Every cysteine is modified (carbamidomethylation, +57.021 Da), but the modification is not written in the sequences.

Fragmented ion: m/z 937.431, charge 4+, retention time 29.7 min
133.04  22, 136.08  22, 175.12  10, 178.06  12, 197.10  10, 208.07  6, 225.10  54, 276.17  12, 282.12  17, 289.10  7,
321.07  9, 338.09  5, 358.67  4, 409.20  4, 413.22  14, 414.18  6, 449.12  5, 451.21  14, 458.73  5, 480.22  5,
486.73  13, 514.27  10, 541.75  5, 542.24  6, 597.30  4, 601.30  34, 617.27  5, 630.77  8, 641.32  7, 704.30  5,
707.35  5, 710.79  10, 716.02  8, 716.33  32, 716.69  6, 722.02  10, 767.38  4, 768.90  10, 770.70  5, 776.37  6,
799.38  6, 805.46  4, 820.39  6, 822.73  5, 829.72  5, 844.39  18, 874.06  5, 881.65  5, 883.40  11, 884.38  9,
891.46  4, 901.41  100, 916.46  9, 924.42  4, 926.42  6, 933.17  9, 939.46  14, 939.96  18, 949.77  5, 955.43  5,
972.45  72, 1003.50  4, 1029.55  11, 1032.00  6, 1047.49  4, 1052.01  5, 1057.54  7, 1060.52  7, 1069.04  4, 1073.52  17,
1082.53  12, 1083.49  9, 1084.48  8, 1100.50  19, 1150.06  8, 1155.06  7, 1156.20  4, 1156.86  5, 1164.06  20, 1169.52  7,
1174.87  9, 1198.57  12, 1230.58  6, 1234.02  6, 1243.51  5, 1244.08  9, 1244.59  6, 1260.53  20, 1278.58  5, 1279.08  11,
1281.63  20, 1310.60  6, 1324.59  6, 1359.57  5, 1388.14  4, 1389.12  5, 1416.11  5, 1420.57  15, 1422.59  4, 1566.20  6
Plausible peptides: {"SHGPTHSLVIHDVRPEDQGTYCCQAGQDSTHTR": "secure"}
Modified residues: only the fixed ones
Elemental formula: C153H236N52O55S2
Calculated monoisotopic mass: 3745.6710 Da
From protein: Obscurin-like protein 1 (OBSL1, O75147)
Precursor neutral mass: 3745.695 Da
Peak identities: 901.41 y(8), 972.45 y(9), 225.10 b(2), 601.30 y(5), 716.33 y(6), 136.08 imm Y, 133.04 imm C(cam), 1281.63 b(12), 1164.06 b(21)^2, 1260.53 y(11), 1100.50 y(10), 844.39 y(7), 939.96 b(17)^2 isotope, 1073.52 b(20)-18^2, 282.12 b(3), 1420.57 y(12), 413.22 y(3), 939.46 b(17)^2, 451.21 y(8)^2, 486.73 y(9)^2, 276.17 y(2), 1082.53 b(20)^2, 1029.55 b(10), 883.40 y(8)-18, 722.02 b(20)^3, 710.79 y(12)^2, 768.90 b(14)^2, 175.12 y(1), 197.10 a(2), 514.27 y(4), 916.46 b(9), 1174.87 y(31)^3, 1244.08 b(22)^2, 321.07 int(CC), 933.17 precursor-17^4, 884.38 y(8)-17, 630.77 y(11)^2, 1155.06 b(21)-18^2, 289.10 int(CQ), 641.32 b(12)^2, 542.24 y(10)-17^2, 776.37 b(21)^3, 1032.00 b(19)^2, 414.18 y(7)-17^2, 799.38 b(8)-18, 617.27 b(6), 449.12 int(CCQ), 955.43 y(9)-17, 1416.11 y(24)^2, 480.22 b(5), 458.73 b(9)^2, 1243.51 y(11)-17, 704.30 b(7), 829.72 b(22)^3, 541.75 y(10)-18^2, 1359.57 y(23)^2, 1003.50 b(18)^2, 409.20 b(8)^2, 358.67 y(6)^2

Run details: The sample was sourced from Homo sapiens. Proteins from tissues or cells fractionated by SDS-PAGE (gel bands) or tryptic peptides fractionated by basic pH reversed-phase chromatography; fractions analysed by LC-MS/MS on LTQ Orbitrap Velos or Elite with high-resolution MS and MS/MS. Experimental condition: clinical group: histologically normal; time: fetal; material: heart; extract: basic reversed-phase peptide fractionation; method: basic reversed-phase fractionation, LTQ Orbitrap Elite; fraction: 23. Protein cleavage by trypsin. Spectra were acquired by HCD fragmentation.